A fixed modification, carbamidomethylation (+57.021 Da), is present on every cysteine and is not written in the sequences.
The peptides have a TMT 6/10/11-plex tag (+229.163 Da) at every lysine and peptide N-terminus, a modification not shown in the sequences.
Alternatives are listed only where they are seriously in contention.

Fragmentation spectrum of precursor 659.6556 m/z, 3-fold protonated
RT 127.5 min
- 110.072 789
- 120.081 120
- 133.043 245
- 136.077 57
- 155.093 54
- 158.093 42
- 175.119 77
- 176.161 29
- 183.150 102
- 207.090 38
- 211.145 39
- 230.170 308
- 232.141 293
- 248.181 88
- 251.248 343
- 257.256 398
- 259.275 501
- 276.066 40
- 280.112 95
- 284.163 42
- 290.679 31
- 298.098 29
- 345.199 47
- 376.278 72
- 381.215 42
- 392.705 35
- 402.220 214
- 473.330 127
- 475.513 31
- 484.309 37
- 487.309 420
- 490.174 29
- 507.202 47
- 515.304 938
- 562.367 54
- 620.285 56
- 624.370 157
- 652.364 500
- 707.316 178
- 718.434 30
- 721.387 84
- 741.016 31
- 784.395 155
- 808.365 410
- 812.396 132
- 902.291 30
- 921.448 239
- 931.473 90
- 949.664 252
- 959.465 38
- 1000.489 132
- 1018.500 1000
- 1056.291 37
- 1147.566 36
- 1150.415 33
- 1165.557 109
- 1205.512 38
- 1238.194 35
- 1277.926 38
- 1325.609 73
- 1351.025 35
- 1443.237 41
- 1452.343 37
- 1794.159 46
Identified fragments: y1 +R (175.119), y2 +G (232.141), y4 +CD (507.202), y5 +L (620.285), y6 +S (707.316), y7 +T (808.365), y8 +L (921.448), y9 +P (1018.500), y11 +CF (1325.609), b1 +D (345.199), b2 +G (402.220), b3 +I (515.304), b4 +H (652.364), b5 +C (812.396), b6 +F (959.465), y1-NH3 (158.093), y4-NH3 (490.174), y9-H2O (1000.489), y10-H2O (1147.566), a3 (487.309), a4 (624.370), a5 (784.395), a6 (931.473), internal-PL-CO (183.150), internal-PL (211.145), internal-CD (276.066), internal-HC (298.098), imm. H (110.072), imm. F (120.081), imm. C(cam) (133.043), tag ion (230.170)
Interpretation: DGIHCFPLTSLCDGR
Est. probability: 99%
Alternatives: none
PTMs: only the fixed ones
Monoisotopic mass: 1975.9447 Da
Explained intensity: 70%
Backbone bonds with an ion: 13 of 14
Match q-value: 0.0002
From protein: Uncharacterized protein (MGAL_10B089393, A0A8B6H5D0)
Residues: 118-132
Organism: Mytilus galloprovincialis
Neutral mass: 1975.945 Da
Residues whose order the peaks leave open: C12-D13

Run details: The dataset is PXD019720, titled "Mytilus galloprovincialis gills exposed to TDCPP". Sample source (organism): Mytilus galloprovincialis. Conditions of this sample: run type: fraction series; material: gills; mixed conditions: control, solvent control (acetone) and TDCPP 10 µg/L at 7 and 28 days; extract: high pH reversed-phase peptide fraction; fraction: fraction 7. Digestion: trypsin. Tandem mass spectra were obtained on LTQ Orbitrap Elite.